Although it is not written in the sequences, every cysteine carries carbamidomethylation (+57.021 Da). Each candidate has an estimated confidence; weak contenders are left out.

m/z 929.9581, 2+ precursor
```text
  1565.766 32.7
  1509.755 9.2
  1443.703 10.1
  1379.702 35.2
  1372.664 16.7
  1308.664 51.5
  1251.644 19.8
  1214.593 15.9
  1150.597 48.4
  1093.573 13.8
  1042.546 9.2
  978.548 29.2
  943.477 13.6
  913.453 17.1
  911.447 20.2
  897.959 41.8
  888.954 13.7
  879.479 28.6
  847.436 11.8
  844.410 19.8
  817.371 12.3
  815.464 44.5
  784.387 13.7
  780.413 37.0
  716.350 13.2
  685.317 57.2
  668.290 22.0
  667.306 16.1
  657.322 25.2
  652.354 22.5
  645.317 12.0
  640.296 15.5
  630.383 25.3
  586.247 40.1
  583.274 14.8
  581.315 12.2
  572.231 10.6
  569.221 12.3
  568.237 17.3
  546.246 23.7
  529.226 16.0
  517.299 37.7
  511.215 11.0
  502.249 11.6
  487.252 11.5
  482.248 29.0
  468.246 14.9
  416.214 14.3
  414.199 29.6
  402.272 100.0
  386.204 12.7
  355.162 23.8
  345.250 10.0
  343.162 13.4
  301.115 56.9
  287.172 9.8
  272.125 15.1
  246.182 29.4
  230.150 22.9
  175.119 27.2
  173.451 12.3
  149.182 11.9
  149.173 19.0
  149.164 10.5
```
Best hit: TKGEAGTGDVVQAVSHM(+15.99)R
Conf.: confident, 99%
Not ruled out: n/a
Modifications: oxidation on M17; Chemical formula: C75H127N25O28S; Monoisotopic mass: 1857.9003 Da; From protein: Pyridoxal 5'-phosphate synthase subunit PdxS (pdxS, Q8RDP7); Organism: Fusobacterium nucleatum; Order taken from the database: T1-K2, G6-T7, G8-D9, S15-M17
Fragment matches:
```text
  1565.766 32.7 = y16-CH4SO
  1509.755 9.2 = ?
  1443.703 10.1 = y14
  1379.702 35.2 = y14-CH4SO
  1372.664 16.7 = y13
  1308.664 51.5 = y13-CH4SO
  1251.644 19.8 = y12-CH4SO
  1214.593 15.9 = b13
  1150.597 48.4 = y11-CH4SO
  1093.573 13.8 = y10-CH4SO
  1042.546 9.2 = y9
  978.548 29.2 = y9-CH4SO
  943.477 13.6 = y8
  913.453 17.1 = ?
  911.447 20.2 = ?
  897.959 41.8 = precursor-CH4SO++
  888.954 13.7 = ?
  879.479 28.6 = y8-CH4SO
  847.436 11.8 = ?
  844.410 19.8 = y7
  817.371 12.3 = b9
  815.464 44.5 = ?
  784.387 13.7 = ?
  780.413 37.0 = y7-CH4SO
  716.350 13.2 = y6
  685.317 57.2 = b8-NH3
  668.290 22.0 = ?
  667.306 16.1 = ?
  657.322 25.2 = ?
  652.354 22.5 = y6-CH4SO
  645.317 12.0 = b7
  640.296 15.5 = ?
  630.383 25.3 = ?
  586.247 40.1 = ?
  583.274 14.8 = ?
  581.315 12.2 = y5-CH4SO
  572.231 10.6 = ?
  569.221 12.3 = ?
  568.237 17.3 = ?
  546.246 23.7 = y4
  529.226 16.0 = ?
  517.299 37.7 = ?
  511.215 11.0 = ?
  502.249 11.6 = ?
  487.252 11.5 = b5
  482.248 29.0 = y4-CH4SO
  468.246 14.9 = ?
  416.214 14.3 = b4
  414.199 29.6 = ?
  402.272 100.0 = ?
  386.204 12.7 = KGEA internal
  355.162 23.8 = ?
  345.250 10.0 = ?
  343.162 13.4 = ?
  301.115 56.9 = ?
  287.172 9.8 = b3
  272.125 15.1 = GDV internal
  246.182 29.4 = ?
  230.150 22.9 = b2
  175.119 27.2 = y1
  173.451 12.3 = ?
  149.182 11.9 = ?
  149.173 19.0 = ?
  149.164 10.5 = ?
```

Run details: In terms of species, the sample is from Fusobacterium nucleatum subsp. nucleatum ATCC 23726. Sample conditions: strain: ATCC 23726; material: cells; genome: NZ_CP028109.1. Proteolysis was carried out with trypsin. The fragmentation method was HCD, and the measurements were made on Orbitrap Fusion.